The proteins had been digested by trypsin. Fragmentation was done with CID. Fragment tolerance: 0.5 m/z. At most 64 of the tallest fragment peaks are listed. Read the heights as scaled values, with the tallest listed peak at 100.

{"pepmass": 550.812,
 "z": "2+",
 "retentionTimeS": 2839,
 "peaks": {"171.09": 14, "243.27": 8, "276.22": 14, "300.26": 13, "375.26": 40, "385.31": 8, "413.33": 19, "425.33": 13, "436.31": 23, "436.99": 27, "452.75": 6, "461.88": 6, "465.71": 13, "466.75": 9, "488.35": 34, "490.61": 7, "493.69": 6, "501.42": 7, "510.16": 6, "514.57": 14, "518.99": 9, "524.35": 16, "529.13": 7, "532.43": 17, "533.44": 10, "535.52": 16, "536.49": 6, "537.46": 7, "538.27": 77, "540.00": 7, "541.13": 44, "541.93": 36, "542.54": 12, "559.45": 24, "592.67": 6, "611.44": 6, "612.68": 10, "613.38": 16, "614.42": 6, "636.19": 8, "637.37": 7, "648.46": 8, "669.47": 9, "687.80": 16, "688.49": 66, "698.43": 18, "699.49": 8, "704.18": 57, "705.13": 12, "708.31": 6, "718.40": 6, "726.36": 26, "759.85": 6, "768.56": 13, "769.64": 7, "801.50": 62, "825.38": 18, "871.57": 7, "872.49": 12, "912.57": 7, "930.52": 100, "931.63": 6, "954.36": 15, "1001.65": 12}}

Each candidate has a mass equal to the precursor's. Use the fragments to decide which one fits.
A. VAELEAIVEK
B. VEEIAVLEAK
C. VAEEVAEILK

A, which is VAELEAIVEK. Matched b and y ions stand at 18 for A, 7 for B and 8 for C.

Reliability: near certain, 99%
Labelled peaks:
b2: 171.09
y2: 276.22
b3: 300.26
y3: 375.26
a4: 385.31
b4: 413.33
y8^2: 465.71
y4: 488.35
y9^2: 501.42
b5-H2O: 524.35
y5: 559.45
b6: 613.38
b6 13C: 614.42
y6: 688.49
b7-H2O: 708.31
b7: 726.36
y7: 801.50
b8: 825.38
y8-H2O: 912.57
y8: 930.52
y8 13C: 931.63
b9: 954.36
y9: 1001.65